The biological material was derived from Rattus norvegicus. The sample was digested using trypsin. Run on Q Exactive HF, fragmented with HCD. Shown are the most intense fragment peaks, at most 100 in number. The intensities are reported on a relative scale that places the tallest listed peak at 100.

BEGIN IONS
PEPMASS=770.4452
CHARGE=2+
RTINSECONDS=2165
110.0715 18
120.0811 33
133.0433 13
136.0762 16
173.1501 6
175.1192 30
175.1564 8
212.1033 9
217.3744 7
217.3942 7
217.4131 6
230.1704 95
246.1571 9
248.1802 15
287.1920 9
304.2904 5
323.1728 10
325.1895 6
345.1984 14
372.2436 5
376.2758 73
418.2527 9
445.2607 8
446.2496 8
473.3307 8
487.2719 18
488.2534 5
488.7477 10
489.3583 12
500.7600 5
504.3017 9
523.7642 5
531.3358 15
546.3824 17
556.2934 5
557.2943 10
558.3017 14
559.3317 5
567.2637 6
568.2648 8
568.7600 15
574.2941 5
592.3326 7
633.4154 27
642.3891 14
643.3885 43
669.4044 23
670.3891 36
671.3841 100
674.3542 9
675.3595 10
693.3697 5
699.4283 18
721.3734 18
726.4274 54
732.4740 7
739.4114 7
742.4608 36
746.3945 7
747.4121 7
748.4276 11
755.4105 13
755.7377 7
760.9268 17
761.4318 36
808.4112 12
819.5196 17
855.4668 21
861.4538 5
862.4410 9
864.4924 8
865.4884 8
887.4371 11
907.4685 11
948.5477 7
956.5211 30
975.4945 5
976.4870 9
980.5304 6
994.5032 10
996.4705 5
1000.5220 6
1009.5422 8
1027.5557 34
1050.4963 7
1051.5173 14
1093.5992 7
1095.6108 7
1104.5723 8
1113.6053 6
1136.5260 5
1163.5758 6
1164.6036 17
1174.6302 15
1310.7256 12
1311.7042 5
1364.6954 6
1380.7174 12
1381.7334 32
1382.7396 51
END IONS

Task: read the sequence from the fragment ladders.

With m/z 770.4452 and charge 2+, the precursor has a neutral mass of 1538.876 Da.

y series, C-terminal residue first, counted from water plus a proton (19.018):
y1 376.2758: +357.2580 = K(+229.16)
y2 489.3583: +113.0825 = L/I
y3 546.3824: +57.0241 = G
y4 633.4154: +87.0330 = S
y5 732.4740: +99.0586 = V
y6 819.5196: +87.0456 = S
y7 948.5477: +129.0281 = E
y8 1095.6108: +147.0631 = F
Gap from the last y ion to MH+: 444.27 = possibly N + T, or Q + S, after taking off the terminal +229.16 (order not shown)

b ions in order from the N-terminus, measured from a proton (1.007):
b1 287.1920: +286.1847 = G with the terminal +229.16
b3 445.2607: +158.0687 = possibly A + S, or G + T (order not shown)
b4 592.3326: +147.0719 = F
b5 721.3734: +129.0408 = E
b6 808.4112: +87.0378 = S
b7 907.4685: +99.0573 = V
b8 994.5032: +87.0347 = S
b9 1051.5173: +57.0141 = G
b10 1164.6036: +113.0863 = L/I
Step from the last b ion to MH+ less water: 357.27 = K(+229.16)

That gives [TMT6plex]-G(158.0687 Da)FESVSGLK[TMT6plex]; these steps do not settle the rest. L = Leu or Ile.

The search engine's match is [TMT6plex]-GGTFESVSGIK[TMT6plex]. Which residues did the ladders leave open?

158.0687 = GT (calculated 158.069)
Peptide mass: 1538.871 Da (calculated).

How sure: 99%
Explained peaks:
ion	m/z
imm(F)	120.0811
whole tag	230.1704
b1	287.1920
y1	376.2758
b3	445.2607
y2	489.3583
y3	546.3824
b4	592.3326
y4	633.4154
b5	721.3734
y5	732.4740
precursor-18(2+)	761.4318
b6	808.4112
y6	819.5196
b7	907.4685
y7	948.5477
b8-18	976.4870
b8	994.5032
b9	1051.5173
y8	1095.6108
b10	1164.6036